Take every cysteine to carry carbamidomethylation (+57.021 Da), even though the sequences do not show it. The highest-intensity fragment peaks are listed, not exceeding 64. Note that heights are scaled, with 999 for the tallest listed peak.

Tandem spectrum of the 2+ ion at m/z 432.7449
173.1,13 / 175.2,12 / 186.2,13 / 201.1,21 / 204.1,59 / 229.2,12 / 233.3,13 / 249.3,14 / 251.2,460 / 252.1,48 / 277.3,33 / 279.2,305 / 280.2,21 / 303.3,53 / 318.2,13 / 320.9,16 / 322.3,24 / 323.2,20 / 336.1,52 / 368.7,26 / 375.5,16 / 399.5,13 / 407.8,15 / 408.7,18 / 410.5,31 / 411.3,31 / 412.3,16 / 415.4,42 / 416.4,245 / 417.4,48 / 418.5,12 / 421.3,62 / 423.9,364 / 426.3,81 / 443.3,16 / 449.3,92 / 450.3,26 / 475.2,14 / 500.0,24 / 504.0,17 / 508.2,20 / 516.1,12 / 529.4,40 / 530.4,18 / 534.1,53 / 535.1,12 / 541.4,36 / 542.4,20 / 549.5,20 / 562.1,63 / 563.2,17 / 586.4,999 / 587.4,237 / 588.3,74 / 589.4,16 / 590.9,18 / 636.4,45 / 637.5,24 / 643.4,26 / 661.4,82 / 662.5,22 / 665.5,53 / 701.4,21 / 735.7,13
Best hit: DYGILVGK
Probability: 0.99
Could also be: none in contention
Mods: none; Precursor error: -0.0 ppm; Explained intensity: 73%; Measured neutral mass: 863.475 Da
Assignments: 204.1 y2, 251.2 a2, 279.2 b2, 303.3 y3, 336.1 b3, 416.4 y4, 417.4 y4 13C, 421.3 a4, 423.9 precursor-H2O(2+), 449.3 b4, 450.3 b4 13C, 529.4 y5, 530.4 y5 13C, 586.4 y6, 587.4 y6 13C, 643.4 b6-H2O, 661.4 b6, 662.5 b6 13C

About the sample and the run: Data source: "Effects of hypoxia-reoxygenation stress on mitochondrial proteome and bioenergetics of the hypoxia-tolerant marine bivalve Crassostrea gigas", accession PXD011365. The origin of the sample is Magallana gigas. Conditions of this sample: material: gill mitochondria; extract: phosphoprotein-enriched mitochondrial proteins. For digestion, trypsin was used. The fragment scans are low resolution (about ±0.5 m/z).